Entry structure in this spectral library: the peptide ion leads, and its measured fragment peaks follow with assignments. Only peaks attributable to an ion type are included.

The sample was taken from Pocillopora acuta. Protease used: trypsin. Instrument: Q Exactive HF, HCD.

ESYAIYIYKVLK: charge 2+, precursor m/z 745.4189
```text
129.10 <98> <y1-H2O>
130.09 <10> <y1-NH3>
136.08 <100> <Imm-Y>
147.11 <19> <y1>
189.09 <7> <a2>
199.07 <11> <b2-H2O>
217.08 <12> <b2>
242.19 <6> <y2-H2O>
260.20 <9> <y2>
322.14 <6> <int SYA>
348.19 <6> <int YAI>
359.27 <6> <y3>
362.13 <36> <b3-H2O>
380.15 <17> <b3>
433.17 <16> <b4-H2O>
440.22 <6> <int YIY>
451.18 <18> <b4>
487.36 <6> <y4>
568.31 <5> <int YIYK>
650.43 <12> <y5>
763.52 <14> <y6>
926.57 <40> <y7>
1039.67 <15> <y8>
1110.70 <11> <y9>
```
Confidence: 99%

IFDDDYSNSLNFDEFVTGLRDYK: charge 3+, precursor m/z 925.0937
```text
233.16 <100> <a2>
261.16 <34> <b2>
310.18 <50> <y2>
346.09 <22> <int DDD>
493.16 <22> <int FDDD>
751.42 <35> <y6>
802.39 <20> <y13++>
852.46 <80> <y7>
902.46 <24> <y15++>
951.53 <44> <y8>
959.48 <24> <y16++>
994.48 <22> <y17-NH3++>
1002.98 <48> <y17++>
1084.53 <30> <y18++>
1098.60 <39> <y9>
1227.63 <42> <y10>
1248.57 <19> <y21-NH3++>
1257.04 <30> <y21++>
1330.61 <22> <y22++>
1342.66 <44> <y11>
1489.74 <37> <y12>
1603.78 <51> <y13>
```
Confidence: 99%

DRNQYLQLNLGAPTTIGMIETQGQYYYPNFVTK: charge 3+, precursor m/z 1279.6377
```text
347.23 <8> <y3>
359.17 <12> <int PNF>
458.24 <8> <int PNFV>
494.30 <6> <y4>
601.30 <7> <int PTTIGM>
677.30 <8> <b5>
688.37 <5> <y6-NH3>
705.39 <98> <y6>
762.38 <6> <a6>
790.38 <16> <b6>
834.42 <5> <b15-H2O++>
843.42 <7> <b15++>
868.46 <43> <y7>
891.45 <6> <b16-NH3++>
918.44 <21> <b7>
928.48 <6> <b17++>
1003.53 <7> <a8>
1031.52 <42> <b8>
1145.57 <22> <b9>
1194.59 <26> <y9>
1230.65 <14> <a10>
1241.60 <6> <b10-NH3>
1258.65 <29> <b10>
1261.61 <9> <y22++>
1273.62 <6> <prec-H2O+++>
1305.61 <5> <y10-NH3>
1315.67 <19> <b11>
1322.63 <7> <y10>
1358.71 <20> <a12>
1361.63 <6> <y11-H2O>
1362.64 <6> <y11-NH3>
1369.66 <7> <b12-NH3>
1379.66 <35> <y11>
1386.71 <100> <b12>
1490.71 <9> <y12-NH3>
1491.71 <9> <y12-NH3 iso1>
1507.74 <9> <y12>
1584.79 <8> <b14>
1608.78 <19> <y13>
1685.83 <7> <b15>
1719.78 <5> <y14-H2O>
1720.77 <6> <y14-NH3>
1737.82 <24> <y14>
1798.93 <16> <b16>
1850.90 <10> <y15>
1855.96 <8> <b17>
1987.00 <9> <b18>
2038.96 <19> <y17>
2229.11 <5> <b20>
```
Confidence: 99%